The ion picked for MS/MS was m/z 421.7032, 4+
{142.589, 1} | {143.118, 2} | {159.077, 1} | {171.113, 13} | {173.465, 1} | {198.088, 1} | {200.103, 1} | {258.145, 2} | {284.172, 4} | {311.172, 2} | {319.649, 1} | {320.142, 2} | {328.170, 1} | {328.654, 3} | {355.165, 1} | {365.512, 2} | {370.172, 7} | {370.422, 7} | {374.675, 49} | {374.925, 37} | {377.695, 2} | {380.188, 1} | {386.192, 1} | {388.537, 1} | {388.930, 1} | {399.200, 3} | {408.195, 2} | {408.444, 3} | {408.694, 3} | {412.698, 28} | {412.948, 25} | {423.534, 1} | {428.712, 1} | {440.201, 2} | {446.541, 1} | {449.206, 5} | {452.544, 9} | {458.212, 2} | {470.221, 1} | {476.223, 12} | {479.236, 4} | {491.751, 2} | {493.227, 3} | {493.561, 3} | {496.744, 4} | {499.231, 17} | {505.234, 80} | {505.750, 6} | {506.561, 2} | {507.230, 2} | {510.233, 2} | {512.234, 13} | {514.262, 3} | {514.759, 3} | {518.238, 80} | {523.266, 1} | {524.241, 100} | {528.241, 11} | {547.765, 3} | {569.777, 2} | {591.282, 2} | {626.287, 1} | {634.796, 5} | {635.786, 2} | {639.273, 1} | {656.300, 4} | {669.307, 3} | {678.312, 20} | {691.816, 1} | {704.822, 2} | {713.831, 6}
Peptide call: LGSASSSHTSIQEN[+0.9840]HK
Probability correct: 99%
Elemental formula: C68H110N22O28 | Share of listed intensity explained: 51% | Cleavages seen: 14 of 15 | From protein: Calcium/calmodulin-dependent protein kinase type IV (Camk4, P08414) | Residues: 335-350 | Protein's organism: Mus musculus | Observed mass: 1682.784 Da | Residues the ladder does not order: H15-K16
Peak labels:
m/z 142.589: y2^2
m/z 143.118: a2
m/z 159.077: int. SA
m/z 171.113: b2
m/z 200.103: y3^2
m/z 258.145: b3
m/z 284.172: y2
m/z 311.172: b4-18
m/z 319.649: y5-18^2
m/z 320.142: y5-17^2
m/z 328.654: y5^2
m/z 355.165: b8-18^2
m/z 365.512: y9^3
m/z 399.200: y3
m/z 423.534: y11^3
m/z 428.712: y7^2
m/z 449.206: b10-18^2
m/z 452.544: y12^3
m/z 458.212: b10^2
m/z 476.223: y13^3
m/z 479.236: y8^2
m/z 505.234: y14^3
m/z 505.750: b11-18^2
m/z 510.233: y4-18
m/z 514.759: b11^2
m/z 524.241: y15^3
m/z 528.241: y4
m/z 547.765: y9^2
m/z 569.777: b12-18^2
m/z 591.282: y10^2
m/z 626.287: y11-17^2
m/z 634.796: y11^2
m/z 639.273: y5-17
m/z 656.300: y5
m/z 669.307: y12-18^2
m/z 678.312: y12^2
m/z 691.816: b14-18^2
m/z 704.822: y13-18^2
m/z 713.831: y13^2

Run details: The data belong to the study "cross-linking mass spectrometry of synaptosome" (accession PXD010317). Sample organism: Mus musculus. Digest: trypsin. Which instrument and fragmentation? LTQ Orbitrap Elite and CID.